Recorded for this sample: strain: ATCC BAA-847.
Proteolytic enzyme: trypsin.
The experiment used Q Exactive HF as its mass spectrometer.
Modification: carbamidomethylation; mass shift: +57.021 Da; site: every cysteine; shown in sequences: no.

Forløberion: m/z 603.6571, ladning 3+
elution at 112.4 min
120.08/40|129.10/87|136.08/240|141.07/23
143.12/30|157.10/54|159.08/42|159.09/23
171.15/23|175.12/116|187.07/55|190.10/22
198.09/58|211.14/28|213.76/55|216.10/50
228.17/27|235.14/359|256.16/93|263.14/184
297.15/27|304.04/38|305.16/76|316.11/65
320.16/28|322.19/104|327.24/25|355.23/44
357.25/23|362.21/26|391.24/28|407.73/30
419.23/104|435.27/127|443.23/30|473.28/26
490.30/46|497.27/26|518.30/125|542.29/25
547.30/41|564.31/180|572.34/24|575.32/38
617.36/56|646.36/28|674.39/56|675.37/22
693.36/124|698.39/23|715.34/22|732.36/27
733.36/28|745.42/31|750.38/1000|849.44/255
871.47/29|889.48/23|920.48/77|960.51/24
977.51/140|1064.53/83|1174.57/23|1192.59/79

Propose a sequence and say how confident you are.
YVVGVVGASGAVGEEIFR
Estimated probability: 99%

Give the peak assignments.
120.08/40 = immonium F|129.10/87 = internal VG-28|136.08/240 = immonium Y|141.07/23 = internal AS-18
143.12/30 = ?|157.10/54 = internal VG|159.08/42 = internal AS|159.09/23 = ?
171.15/23 = ?|175.12/116 = y1|187.07/55 = internal GE|190.10/22 = ?
198.09/58 = internal GAS-18|211.14/28 = ?|213.76/55 = ?|216.10/50 = internal GAS
228.17/27 = ?|235.14/359 = a2|256.16/93 = internal VVG|263.14/184 = b2
297.15/27 = ?|304.04/38 = ?|305.16/76 = y2-17|316.11/65 = internal GEE
320.16/28 = ?|322.19/104 = y2|327.24/25 = ?|355.23/44 = internal VVGV
357.25/23 = ?|362.21/26 = b3|391.24/28 = a4|407.73/30 = ?
419.23/104 = b4|435.27/127 = y3|443.23/30 = ?|473.28/26 = ?
490.30/46 = a5|497.27/26 = ?|518.30/125 = b5|542.29/25 = ?
547.30/41 = ?|564.31/180 = y4|572.34/24 = ?|575.32/38 = ?
617.36/56 = b6|646.36/28 = ?|674.39/56 = b7|675.37/22 = ?
693.36/124 = y5|698.39/23 = ?|715.34/22 = ?|732.36/27 = y6-18
733.36/28 = y6-17|745.42/31 = b8|750.38/1000 = y6|849.44/255 = y7
871.47/29 = b10-18|889.48/23 = b10|920.48/77 = y8|960.51/24 = b11
977.51/140 = y9|1064.53/83 = y10|1174.57/23 = ?|1192.59/79 = y12